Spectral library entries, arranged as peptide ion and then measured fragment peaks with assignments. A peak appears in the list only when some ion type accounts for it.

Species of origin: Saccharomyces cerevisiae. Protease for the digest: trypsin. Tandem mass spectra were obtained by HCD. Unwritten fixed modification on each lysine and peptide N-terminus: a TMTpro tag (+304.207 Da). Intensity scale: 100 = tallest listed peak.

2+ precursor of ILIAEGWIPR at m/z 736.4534
159.092 37 Imm-W
175.119 24 y1+
255.145 55 y2-NH3+
272.171 54 y2+
305.214 41 whole tag
385.255 15 y3+
390.304 39 a1+
418.299 79 b1+
531.383 42 b2+
628.357 100 y5+
644.467 27 b3+
715.503 29 b4+
828.436 38 y7+
844.546 23 b5+
901.567 68 b6+
941.521 41 y8+
1054.603 82 y9+
1059.649 28 a7+
1087.645 29 b7+
1200.731 16 b8+
How sure: 99%